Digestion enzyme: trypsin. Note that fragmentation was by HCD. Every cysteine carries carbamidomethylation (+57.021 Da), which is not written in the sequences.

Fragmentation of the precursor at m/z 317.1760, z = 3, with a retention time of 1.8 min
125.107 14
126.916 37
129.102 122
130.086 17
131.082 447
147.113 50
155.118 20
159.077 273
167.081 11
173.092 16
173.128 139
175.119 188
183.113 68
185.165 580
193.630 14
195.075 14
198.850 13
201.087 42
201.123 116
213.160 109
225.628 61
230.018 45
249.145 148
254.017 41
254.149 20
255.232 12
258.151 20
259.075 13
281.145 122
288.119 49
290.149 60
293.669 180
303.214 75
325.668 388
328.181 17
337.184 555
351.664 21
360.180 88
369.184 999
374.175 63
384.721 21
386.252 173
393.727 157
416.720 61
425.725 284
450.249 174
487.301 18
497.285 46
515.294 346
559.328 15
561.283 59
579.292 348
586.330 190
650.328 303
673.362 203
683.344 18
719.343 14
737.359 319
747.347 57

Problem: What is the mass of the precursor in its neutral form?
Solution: Multiplying (m/z − 1.00728) by 3 gives a neutral mass of 948.506 Da.

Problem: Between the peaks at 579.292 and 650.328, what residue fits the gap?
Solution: Peak-to-peak difference 71.036; matches alanine (A), residue mass 71.037.

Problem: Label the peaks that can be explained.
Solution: 175.119 y1; 303.214 y2; 450.249 y3; 225.628 y3²⁺; 579.292 y4; 290.149 y4²⁺; 650.328 y5; 325.668 y5²⁺; 737.359 y6; 369.184 y6²⁺; 425.725 y7²⁺; 213.160 b2; 386.252 y3-CH4SO; 193.630 y3-CH4SO²⁺; 515.294 y4-CH4SO; 561.283 y4-H2O; 258.151 y4-CH4SO²⁺; 281.145 y4-H2O²⁺; 586.330 y5-CH4SO; 293.669 y5-CH4SO²⁺; 673.362 y6-CH4SO; 719.343 y6-H2O; 337.184 y6-CH4SO²⁺; 360.180 y6-H2O²⁺; 393.727 y7-CH4SO²⁺; 416.720 y7-H2O²⁺; 185.165 a2; 131.082 int SA-CO; 159.077 int SA; 173.092 int AE-CO; 173.128 int LS-CO; 183.113 int LS-H2O; 201.087 int AE; 201.123 int LS; 288.119 int SAE

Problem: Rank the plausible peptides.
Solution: VLSAEM(+15.99)KR (99%)

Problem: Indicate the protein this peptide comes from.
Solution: Vesicle-associated membrane protein 7 (VAMP7, A0A2B4SX42), residues 109 to 116.